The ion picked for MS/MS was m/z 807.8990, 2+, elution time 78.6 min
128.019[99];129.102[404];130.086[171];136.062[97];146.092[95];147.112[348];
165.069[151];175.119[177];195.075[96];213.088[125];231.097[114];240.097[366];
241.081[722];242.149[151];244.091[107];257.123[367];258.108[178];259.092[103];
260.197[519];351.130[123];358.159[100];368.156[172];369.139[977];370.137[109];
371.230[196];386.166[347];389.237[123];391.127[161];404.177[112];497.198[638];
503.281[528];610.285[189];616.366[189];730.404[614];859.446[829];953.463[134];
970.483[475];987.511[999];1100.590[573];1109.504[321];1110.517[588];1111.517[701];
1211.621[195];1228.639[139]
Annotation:
* 147.11 = y1
* 260.20 = y2
* 389.24 = y3
* 503.28 = y4
* 616.37 = y5
* 730.40 = y6
* 859.45 = y7
* 987.51 = y8
* 1100.59 = y9
* 1228.64 = y10
* 259.09 = b2
* 129.10 = y1-H2O
* 130.09 = y1-NH3
* 371.23 = y3-H2O
* 970.48 = y8-NH3
* 1211.62 = y10-NH3
* 241.08 = b2-H2O
* 369.14 = b3-H2O
* 497.20 = b4-H2O
* 610.29 = b5-H2O
* 231.10 = a2
* 240.10 = int(EQ-H2O)
* 242.15 = int(QL)
* 244.09 = int(EN)
* 257.12 = int(QQ)
* 258.11 = int(EQ)
* 368.16 = int(EQQ-H2O)
* 386.17 = int(EQQ)
Top candidate: EEQQLQENINELK
Match probability: 0.99
Not ruled out: none in contention
Calculated monoisotopic mass: 1613.7897 Da; Error: -3.9 ppm; Share of listed intensity explained: 77%; Cleavages seen: 11 of 12; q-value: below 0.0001; Measured neutral mass: 1613.783 Da; Order taken from the database: none

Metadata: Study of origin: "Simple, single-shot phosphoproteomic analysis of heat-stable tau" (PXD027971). Species in the dataset: Macaca mulatta and Rattus norvegicus. The study develops an antibody-free, single-shot LC-MS/MS method to profile phosphorylation across the whole heat-stable tau protein, first in young versus aged rat frontal cortex and then in rhesus macaque prefrontal cortex. Macaques of different ages, young (<18 years) and aged (>18 years), including an aged animal with known low tau phosphorylation, were analysed. Each sample was run as total lysate and after TiO2 phosphopeptide enrichment, using either DTT or TCEP reduction. Sample details: material: dorsolateral prefrontal cortex; time: 7 years of age; age group: young; extract: heat-stable fraction, total lysate (unenriched). Proteolysis: trypsin. Instrument | Q Exactive.